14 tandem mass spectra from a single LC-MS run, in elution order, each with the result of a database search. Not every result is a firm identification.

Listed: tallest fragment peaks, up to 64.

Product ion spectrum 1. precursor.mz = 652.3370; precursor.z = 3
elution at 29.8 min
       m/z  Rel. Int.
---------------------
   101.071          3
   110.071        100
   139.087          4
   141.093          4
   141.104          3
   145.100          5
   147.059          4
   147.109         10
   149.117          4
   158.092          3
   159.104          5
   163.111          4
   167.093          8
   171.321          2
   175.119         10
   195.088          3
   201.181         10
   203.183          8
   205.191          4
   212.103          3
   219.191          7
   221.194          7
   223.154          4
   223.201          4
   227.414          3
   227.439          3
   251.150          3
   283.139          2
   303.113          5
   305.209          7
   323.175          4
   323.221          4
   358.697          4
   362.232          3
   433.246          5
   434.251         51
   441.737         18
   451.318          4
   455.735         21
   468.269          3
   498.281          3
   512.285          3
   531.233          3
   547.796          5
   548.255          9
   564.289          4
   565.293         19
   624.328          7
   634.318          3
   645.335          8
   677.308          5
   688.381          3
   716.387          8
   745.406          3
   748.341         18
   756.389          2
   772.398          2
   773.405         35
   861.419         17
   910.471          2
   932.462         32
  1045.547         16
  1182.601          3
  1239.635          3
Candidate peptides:
  [+304.2054]-EPNAGHLAIAEC[+71.0371]QAR	0.70
  none of these	0.30
Marked peaks:
mz,ion
101.071,imm(Q)
110.071,imm(H)
158.092,y1-NH3
167.093,internal GH-CO
175.119,y1
195.088,internal GH
212.103,internal PN
223.154,internal HL-CO
251.150,internal HL
283.139,internal PNA
303.113,internal C[+71.0371]Q
434.251,b1
455.735,b6²⁺
512.285,b7²⁺
531.233,y4-NH3
547.796,b8²⁺
548.255,y4
677.308,y5
716.387,b4
748.341,y6
756.389,b5-NH3
773.405,b5
861.419,y7
910.471,b6
932.462,y8
1045.547,y9
1182.601,y10
1239.635,y11

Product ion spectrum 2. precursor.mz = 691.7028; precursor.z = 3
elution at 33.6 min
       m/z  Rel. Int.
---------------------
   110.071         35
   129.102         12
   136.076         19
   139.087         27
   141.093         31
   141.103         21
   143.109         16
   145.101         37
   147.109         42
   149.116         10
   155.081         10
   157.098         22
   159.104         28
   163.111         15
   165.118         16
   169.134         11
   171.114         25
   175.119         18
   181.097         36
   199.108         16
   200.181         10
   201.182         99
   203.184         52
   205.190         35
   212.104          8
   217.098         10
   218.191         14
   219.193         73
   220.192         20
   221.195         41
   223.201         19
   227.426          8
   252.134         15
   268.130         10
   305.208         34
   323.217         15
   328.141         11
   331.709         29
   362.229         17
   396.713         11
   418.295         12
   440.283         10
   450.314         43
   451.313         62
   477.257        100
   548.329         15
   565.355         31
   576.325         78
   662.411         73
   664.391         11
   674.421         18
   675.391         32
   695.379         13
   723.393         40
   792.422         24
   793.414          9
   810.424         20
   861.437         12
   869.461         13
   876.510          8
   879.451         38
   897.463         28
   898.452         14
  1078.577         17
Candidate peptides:
  [+304.2054]-GN[+0.9840]VFSSPTASGTPNK[+304.2054]	0.99
PTMs: an iTRAQ 8-plex tag on the N-terminus, deamidation on N2 and an iTRAQ 8-plex tag on K15
Error: -6.5 ppm
Intensity explained: 35%
Bonds covered: 9 of 14
Marked peaks:
mz,ion
305.208,intact tag
331.709,y3²⁺
362.229,b1
451.313,y1
477.257,b2
548.329,a3
565.355,y2
576.325,b3
662.411,y3
723.393,b4
792.422,b5-H2O
810.424,b5
869.461,a6
879.451,b6-H2O
897.463,b6

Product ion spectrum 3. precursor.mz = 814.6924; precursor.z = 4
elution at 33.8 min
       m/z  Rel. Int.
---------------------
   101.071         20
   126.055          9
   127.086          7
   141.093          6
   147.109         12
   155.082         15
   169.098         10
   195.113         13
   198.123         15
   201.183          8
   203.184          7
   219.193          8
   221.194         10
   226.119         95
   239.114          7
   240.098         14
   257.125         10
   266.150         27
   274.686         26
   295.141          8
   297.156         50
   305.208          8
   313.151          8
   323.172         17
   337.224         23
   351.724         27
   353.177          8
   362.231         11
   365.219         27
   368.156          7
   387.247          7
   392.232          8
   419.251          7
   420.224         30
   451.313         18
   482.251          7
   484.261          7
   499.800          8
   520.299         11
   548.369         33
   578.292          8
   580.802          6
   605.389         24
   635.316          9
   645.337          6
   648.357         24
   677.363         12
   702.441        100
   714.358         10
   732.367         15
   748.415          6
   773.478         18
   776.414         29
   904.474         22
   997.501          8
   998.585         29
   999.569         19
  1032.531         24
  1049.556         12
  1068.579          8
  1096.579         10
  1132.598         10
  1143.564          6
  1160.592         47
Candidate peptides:
  [+304.2054]-GGTQQQQQPPPQPGASPPAVPQAPGPK[+304.2054] selected as M+2	0.95
PTMs: an iTRAQ 8-plex tag on the N-terminus and an iTRAQ 8-plex tag on K27
Intensity explained: 73%
Bonds covered: 14 of 26
Source protein: glutaminase (GLS, A0A452DX27)
Residues: 84-110
Marked peaks:
mz,ion
101.071,imm(Q)
127.086,internal PG-CO
155.082,internal PG
169.098,internal PA
195.113,internal PP
198.123,internal QP-CO
226.119,internal QP
257.125,internal QQ
266.150,internal PPA
274.686,y2²⁺
297.156,internal PQA
305.208,intact tag
313.151,internal PGAS
323.172,internal QPP
351.724,y4²⁺
353.177,internal ASPP
362.231,b1
387.247,y5²⁺
419.251,b2
420.224,internal QPPP
451.313,y1
499.800,y7²⁺
520.299,b3
548.369,y2
605.389,y3
648.357,b4
702.441,y4
773.478,y5
776.414,b5
904.474,b6
998.585,y7
1032.531,b7
1132.598,a8
1143.564,b8-NH3
1160.592,b8

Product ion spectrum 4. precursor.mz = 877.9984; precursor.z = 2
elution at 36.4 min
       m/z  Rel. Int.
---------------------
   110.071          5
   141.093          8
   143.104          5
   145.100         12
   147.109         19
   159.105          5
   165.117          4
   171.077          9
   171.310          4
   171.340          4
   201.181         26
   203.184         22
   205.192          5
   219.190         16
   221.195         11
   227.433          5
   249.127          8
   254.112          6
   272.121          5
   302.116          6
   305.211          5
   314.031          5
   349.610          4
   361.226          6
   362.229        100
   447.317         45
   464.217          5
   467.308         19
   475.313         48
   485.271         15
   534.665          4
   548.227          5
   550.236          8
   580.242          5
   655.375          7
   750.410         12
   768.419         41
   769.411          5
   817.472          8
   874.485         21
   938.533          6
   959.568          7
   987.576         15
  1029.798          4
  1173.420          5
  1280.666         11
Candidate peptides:
  [+304.2054]-GLP[+15.9949]GTAGLP[+15.9949]GM[+15.9949]K[+304.2054]	0.60
  none of these	0.40
Marked peaks:
mz,ion
171.077,internal P[+15.9949]G
254.112,internal P[+15.9949]GT-H2O
272.121,internal P[+15.9949]GT
305.211,intact tag
362.229,b1
447.317,a2
475.313,b2
655.375,y3
750.410,y4-H2O
768.419,y4
817.472,b6
874.485,b7
938.533,y6
987.576,b8
1280.666,y10

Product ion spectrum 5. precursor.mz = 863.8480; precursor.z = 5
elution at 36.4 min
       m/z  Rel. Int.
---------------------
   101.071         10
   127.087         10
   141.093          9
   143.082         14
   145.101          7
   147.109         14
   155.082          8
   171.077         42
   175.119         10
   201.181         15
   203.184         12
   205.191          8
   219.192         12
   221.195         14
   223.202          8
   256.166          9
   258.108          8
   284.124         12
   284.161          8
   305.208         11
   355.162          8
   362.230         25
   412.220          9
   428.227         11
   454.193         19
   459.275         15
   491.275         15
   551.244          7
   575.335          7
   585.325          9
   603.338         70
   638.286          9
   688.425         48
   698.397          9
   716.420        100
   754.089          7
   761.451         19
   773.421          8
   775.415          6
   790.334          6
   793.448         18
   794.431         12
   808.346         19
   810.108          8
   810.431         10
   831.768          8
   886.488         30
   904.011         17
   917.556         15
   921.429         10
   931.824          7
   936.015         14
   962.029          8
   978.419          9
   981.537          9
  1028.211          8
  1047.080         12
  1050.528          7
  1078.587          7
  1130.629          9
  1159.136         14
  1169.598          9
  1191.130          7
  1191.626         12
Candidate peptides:
  [+304.2054]-GPSGLP[+15.9949]GP[+15.9949]P[+15.9949]GPP[+15.9949]GSP[+15.9949]GIQGPAGLDGLDGK[+304.2054]DGK[+304.2054]P[+15.9949]GM[+15.9949]R	0.30
  none of these	0.70
Marked peaks:
mz,ion
101.071,imm(Q)
175.119,y1
258.108,internal P[+15.9949]GS
284.124,internal P[+15.9949]GP[+15.9949]
284.161,internal GLP[+15.9949]
305.208,intact tag
355.162,internal PP[+15.9949]GS
362.230,b1
412.220,internal P[+15.9949]GIQ
454.193,internal P[+15.9949]GP[+15.9949]P[+15.9949]G
459.275,y6-CH4SO²⁺
491.275,y6²⁺
551.244,internal P[+15.9949]GP[+15.9949]P[+15.9949]GP
585.325,b4-H2O
603.338,b4
688.425,a5
698.397,b5-H2O
716.420,b5
761.451,y9-CH4SO²⁺
775.415,y17³⁺
793.448,y9²⁺
794.431,y18³⁺
886.488,b7
904.011,y12-CH4SO²⁺
936.015,y12²⁺
981.537,y6
1078.587,y15²⁺
1159.136,y18-CH4SO²⁺
1169.598,b10
1191.130,y18²⁺
1191.626,y18²⁺ iso1

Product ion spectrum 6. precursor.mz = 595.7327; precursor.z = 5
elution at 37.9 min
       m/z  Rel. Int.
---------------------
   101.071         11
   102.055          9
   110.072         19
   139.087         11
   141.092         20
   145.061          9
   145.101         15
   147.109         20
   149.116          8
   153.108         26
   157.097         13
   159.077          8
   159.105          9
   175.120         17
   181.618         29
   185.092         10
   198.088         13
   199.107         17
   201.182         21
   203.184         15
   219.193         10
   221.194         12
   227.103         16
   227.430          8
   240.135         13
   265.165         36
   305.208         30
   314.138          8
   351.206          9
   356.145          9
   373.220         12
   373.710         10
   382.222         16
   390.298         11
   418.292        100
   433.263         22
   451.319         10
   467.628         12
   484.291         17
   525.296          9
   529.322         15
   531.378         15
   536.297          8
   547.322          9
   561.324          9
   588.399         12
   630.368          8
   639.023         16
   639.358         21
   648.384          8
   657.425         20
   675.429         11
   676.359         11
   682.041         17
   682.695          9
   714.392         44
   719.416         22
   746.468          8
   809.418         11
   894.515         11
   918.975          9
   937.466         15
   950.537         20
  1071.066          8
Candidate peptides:
  [+304.2054]-ILGSASPEEEQEK[+304.2054]PILDRPTR selected as M+1	0.95
PTMs: an iTRAQ 8-plex tag on the N-terminus and an iTRAQ 8-plex tag on K13
Intensity explained: 43%
Bonds covered: 12 of 20
Source protein: SUZ RNA-binding domain-containing (SZRD1, A0A8C2NDX0)
Residues: 102-122
Marked peaks:
mz,ion
101.071,imm(Q)
102.055,imm(E)
175.120,y1
265.165,y4²⁺
356.145,internal PEE
373.220,y3
390.298,a1
418.292,b1
484.291,y8²⁺
529.322,y4
531.378,b2
588.399,b3
639.023,y13³⁺
639.358,y13³⁺ iso1
657.425,b4-H2O
675.429,b4
682.041,y14³⁺
714.392,y15³⁺
746.468,b5
950.537,y8-NH3
1071.066,y15²⁺

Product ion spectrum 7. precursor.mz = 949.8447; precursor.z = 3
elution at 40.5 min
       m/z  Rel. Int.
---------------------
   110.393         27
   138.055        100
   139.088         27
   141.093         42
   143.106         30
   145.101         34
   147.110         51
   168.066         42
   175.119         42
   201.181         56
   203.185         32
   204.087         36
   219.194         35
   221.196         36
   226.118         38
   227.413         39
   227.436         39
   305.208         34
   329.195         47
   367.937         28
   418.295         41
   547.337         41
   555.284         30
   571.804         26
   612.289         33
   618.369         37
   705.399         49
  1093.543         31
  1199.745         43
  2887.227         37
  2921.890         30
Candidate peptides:
  [+304.2054]-LEASIC[+57.0215]DPQQNSPVLEK[+304.2054]PGR selected as M+1	0.85
  none of these	0.15
PTMs: an iTRAQ 8-plex tag on the N-terminus, carbamidomethylation on C6 and an iTRAQ 8-plex tag on K17
Intensity explained: 30%
Bonds covered: 8 of 19
Source protein: Nicotinamide-nucleotide adenylyltransferase (NMNAT1, A0A452EBK0)
Residues: 106-125
Marked peaks:
mz,ion
175.119,y1
305.208,intact tag
329.195,y3
418.295,b1
547.337,b2
618.369,b3
705.399,b4
1093.543,b7
1199.745,y8

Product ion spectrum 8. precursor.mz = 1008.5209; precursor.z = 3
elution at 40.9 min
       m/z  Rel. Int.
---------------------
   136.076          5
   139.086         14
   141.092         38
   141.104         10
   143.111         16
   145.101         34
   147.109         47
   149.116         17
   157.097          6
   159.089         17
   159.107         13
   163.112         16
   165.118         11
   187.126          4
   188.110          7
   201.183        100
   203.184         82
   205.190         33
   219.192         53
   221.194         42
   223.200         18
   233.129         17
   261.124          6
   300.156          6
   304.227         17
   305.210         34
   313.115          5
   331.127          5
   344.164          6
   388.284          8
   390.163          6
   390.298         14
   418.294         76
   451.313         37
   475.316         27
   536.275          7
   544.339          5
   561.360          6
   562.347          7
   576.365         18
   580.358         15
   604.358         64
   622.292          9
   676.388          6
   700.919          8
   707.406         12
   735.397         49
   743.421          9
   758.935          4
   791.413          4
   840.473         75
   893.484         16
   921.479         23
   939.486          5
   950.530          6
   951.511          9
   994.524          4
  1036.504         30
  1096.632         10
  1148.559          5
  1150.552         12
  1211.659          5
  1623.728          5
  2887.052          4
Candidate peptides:
  [+304.2054]-LGEMWN[+0.9840]NTAADDK[+304.2054]QPYEK[+304.2054]	0.99
PTMs: an iTRAQ 8-plex tag on the N-terminus, deamidation on N6, an iTRAQ 8-plex tag on K13 and an iTRAQ 8-plex tag on K18
Error: -2.2 ppm
Intensity explained: 46%
Bonds covered: 12 of 17
Marked peaks:
mz,ion
136.076,imm(Y)
159.089,imm(W)
305.210,intact tag
390.163,internal PYE
390.298,a1
418.294,b1
451.313,y1
475.316,b2
562.347,y2-H2O
576.365,a3
580.358,y2
604.358,b3
676.388,internal DK[+304.2054]Q
700.919,y6²⁺
707.406,a4
735.397,b4
743.421,y3
791.413,internal DDK[+304.2054]Q
840.473,y4
893.484,a5
921.479,b5
950.530,y5-H2O
951.511,y5-NH3
994.524,y12²⁺
1036.504,b6
1150.552,b7
1623.728,b12

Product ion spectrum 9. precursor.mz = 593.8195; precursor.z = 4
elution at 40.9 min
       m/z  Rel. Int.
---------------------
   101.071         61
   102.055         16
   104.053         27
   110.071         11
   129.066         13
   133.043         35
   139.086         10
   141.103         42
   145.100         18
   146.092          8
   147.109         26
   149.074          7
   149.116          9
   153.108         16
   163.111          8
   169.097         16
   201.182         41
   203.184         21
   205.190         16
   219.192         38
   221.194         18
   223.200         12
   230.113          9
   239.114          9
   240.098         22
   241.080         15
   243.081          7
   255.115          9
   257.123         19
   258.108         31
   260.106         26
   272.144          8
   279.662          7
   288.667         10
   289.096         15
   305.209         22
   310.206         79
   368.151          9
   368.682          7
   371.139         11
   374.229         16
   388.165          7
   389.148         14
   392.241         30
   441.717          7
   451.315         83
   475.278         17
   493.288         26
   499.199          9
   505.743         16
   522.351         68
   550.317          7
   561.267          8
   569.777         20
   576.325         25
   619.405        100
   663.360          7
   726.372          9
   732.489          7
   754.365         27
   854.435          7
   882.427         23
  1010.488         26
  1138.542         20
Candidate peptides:
  [+304.2054]-STTC[+57.0215]QQQMQELLPAK[+304.2054] selected as M+1	0.99
PTMs: an iTRAQ 8-plex tag on the N-terminus, carbamidomethylation on C4 and an iTRAQ 8-plex tag on K15
Intensity explained: 68%
Bonds covered: 10 of 14
Marked peaks:
mz,ion
101.071,imm(Q)
102.055,imm(E)
104.053,imm(M)
133.043,imm(C(cam))
141.103,internal PA-CO
169.097,internal PA
230.113,internal QE-CO
240.098,internal QE-H2O
257.123,internal QQ
258.108,internal QE
260.106,internal QM
289.096,internal C[+57.0215]Q
305.209,intact tag
310.206,y3²⁺
371.139,internal MQE-H2O
388.165,internal QQM
389.148,internal MQE
392.241,b1
451.315,y1
475.278,b2-H2O
493.288,b2
522.351,y2
576.325,b3-H2O
619.405,y3
726.372,a4
732.489,y4
754.365,b4
854.435,a5
882.427,b5
1010.488,b6
1138.542,b7

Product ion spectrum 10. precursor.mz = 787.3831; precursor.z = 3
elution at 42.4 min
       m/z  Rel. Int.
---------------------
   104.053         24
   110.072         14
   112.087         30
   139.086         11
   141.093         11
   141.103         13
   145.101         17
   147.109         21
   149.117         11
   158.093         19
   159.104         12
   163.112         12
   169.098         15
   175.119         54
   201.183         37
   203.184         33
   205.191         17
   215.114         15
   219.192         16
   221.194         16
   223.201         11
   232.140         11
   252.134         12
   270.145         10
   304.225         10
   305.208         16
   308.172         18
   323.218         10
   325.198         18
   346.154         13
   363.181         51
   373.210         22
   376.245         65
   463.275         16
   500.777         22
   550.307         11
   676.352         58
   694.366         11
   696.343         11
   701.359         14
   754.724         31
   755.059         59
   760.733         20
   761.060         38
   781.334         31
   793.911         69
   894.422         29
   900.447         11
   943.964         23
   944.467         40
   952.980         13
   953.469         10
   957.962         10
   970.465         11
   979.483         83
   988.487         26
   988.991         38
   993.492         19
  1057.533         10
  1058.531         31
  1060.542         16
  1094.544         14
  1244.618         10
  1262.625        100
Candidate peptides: no confident match

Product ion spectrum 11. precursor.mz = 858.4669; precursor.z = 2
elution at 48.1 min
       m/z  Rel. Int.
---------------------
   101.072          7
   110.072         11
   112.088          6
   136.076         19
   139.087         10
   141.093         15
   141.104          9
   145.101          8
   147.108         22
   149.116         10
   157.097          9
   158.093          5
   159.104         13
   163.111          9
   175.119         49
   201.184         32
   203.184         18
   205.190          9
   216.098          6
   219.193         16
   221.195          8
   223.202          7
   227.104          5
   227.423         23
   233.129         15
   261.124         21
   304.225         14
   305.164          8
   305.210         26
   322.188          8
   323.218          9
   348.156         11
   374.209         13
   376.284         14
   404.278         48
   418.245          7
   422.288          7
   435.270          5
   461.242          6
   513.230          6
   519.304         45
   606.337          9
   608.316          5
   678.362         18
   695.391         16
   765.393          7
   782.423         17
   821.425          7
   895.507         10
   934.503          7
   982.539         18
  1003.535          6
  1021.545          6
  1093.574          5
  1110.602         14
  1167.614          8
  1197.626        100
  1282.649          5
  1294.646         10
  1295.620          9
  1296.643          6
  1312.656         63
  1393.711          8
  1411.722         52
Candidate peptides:
  [+304.2054]-VN[+0.9840]SQSLSPYLFR	0.99
PTMs: an iTRAQ 8-plex tag on the N-terminus and deamidation on N2
Error: -0.3 ppm
Intensity explained: 62%
Bonds covered: 10 of 11
Marked peaks:
mz,ion
101.072,imm(Q)
112.088,imm(R-NH3)
136.076,imm(Y)
158.093,y1-NH3
175.119,y1
216.098,internal SQ
233.129,internal PY-CO
261.124,internal PY
305.164,y2-NH3
322.188,y2
348.156,internal SPY
374.209,internal PYL
376.284,a1
404.278,b1
418.245,y3-NH3
435.270,y3
461.242,internal LSPY
519.304,b2
606.337,b3
678.362,y5-NH3
695.391,y5
765.393,y6-NH3
782.423,y6
821.425,b5
895.507,y7
934.503,b6
982.539,y8
1003.535,b7-H2O
1021.545,b7
1093.574,y9-NH3
1110.602,y9
1197.626,y10
1294.646,y11-H2O
1295.620,y11-NH3
1312.656,y11

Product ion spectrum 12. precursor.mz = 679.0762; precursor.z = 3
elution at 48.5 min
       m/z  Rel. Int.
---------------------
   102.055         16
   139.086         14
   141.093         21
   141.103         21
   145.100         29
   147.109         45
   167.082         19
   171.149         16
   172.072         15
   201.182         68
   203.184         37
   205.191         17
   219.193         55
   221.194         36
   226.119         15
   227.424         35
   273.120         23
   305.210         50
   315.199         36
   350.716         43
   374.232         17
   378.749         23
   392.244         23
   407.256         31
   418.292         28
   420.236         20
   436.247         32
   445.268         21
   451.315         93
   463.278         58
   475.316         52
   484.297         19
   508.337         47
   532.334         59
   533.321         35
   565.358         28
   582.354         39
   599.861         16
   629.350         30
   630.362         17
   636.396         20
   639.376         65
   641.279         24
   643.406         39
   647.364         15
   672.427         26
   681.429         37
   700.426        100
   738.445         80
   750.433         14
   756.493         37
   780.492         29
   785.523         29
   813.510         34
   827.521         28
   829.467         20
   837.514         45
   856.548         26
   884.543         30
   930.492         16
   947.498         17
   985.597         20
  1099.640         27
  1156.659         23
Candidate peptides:
  [+304.2054]-LGPALATGNVVVM[+57.0215]K[+304.2054]	0.55
  none of these	0.45
Marked peaks:
mz,ion
226.119,internal GPA
273.120,internal TGN
305.210,intact tag
418.292,b1
451.315,y1
475.316,b2
639.376,y2
643.406,b4
738.445,y3
756.493,b5
827.521,b6
837.514,y4
985.597,b8
1099.640,b9

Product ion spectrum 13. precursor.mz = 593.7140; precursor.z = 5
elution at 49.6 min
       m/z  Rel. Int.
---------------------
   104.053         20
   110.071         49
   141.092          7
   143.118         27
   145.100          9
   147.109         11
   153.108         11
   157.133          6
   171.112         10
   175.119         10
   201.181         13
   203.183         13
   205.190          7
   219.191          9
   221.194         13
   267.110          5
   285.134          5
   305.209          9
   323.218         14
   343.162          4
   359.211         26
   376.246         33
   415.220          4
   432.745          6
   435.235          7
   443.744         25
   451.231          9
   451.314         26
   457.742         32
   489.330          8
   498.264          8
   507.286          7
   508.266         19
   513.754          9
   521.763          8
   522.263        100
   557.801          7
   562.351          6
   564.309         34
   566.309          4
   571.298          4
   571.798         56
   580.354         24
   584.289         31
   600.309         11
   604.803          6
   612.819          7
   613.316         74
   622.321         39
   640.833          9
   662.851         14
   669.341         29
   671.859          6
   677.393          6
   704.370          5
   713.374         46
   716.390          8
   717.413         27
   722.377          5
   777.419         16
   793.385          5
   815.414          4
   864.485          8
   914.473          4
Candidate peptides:
  [+304.2054]-ALC[+71.0371]NHEVTVTAIGIGDMFHEK[+304.2054]	0.75
  none of these	0.25
Marked peaks:
mz,ion
104.053,imm(M)
110.071,imm(H)
143.118,internal IG-CO
171.112,internal IG
267.110,internal HE
285.134,internal FH
305.209,intact tag
343.162,internal GIGD
359.211,y3²⁺
376.246,b1
432.745,y4²⁺
451.314,y1
457.742,b5²⁺
489.330,b2
498.264,y5²⁺
513.754,b6-NH3²⁺
522.263,b6²⁺
562.351,y2-H2O
571.798,b7²⁺
580.354,y2
584.289,y7²⁺
613.316,b8-H2O²⁺
622.321,b8²⁺
640.833,y8²⁺
662.851,b9-H2O²⁺
669.341,y9²⁺
671.859,b9²⁺
713.374,b10-H2O²⁺
717.413,y3
722.377,b10²⁺
777.419,b4
864.485,y4
914.473,b5

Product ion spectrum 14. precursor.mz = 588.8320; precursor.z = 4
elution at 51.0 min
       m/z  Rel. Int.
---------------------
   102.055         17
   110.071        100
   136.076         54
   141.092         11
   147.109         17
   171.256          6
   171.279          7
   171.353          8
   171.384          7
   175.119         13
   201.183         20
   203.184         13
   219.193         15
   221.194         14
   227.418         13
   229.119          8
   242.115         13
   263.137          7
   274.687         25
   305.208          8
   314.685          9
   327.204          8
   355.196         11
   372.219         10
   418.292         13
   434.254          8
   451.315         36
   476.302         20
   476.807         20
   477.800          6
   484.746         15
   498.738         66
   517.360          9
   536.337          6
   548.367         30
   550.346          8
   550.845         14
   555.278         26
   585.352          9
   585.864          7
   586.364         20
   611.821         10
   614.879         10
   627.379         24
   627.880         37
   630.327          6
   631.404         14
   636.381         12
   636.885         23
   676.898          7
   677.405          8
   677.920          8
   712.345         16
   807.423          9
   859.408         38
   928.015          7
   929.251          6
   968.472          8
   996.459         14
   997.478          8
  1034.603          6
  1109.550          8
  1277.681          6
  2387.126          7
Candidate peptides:
  [+304.2054]-EYDFHLLPSGIINPK[+304.2054] selected as M+1	0.55
  [+304.2054]-EYDFHLLPSGIIN[+0.9840]PK[+304.2054]	0.40
Marked peaks (best match):
mz,ion
102.055,imm(E)
110.071,imm(H)
136.076,imm(Y)
274.687,y2²⁺
305.208,intact tag
355.196,internal LPSG
434.254,b1
451.315,y1
498.738,b5²⁺
548.367,y2
555.278,b6²⁺
611.821,b7²⁺
712.345,b3
859.408,b4
968.472,a5
996.459,b5
1109.550,b6

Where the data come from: In terms of species, the sample is from Capra hircus. The sample: strain: Anhui white goat; material: ovary; itraq mix: prepubertal and pubertal ovaries. Peptides were produced with trypsin as the protease. Data acquired on Q Exactive HF.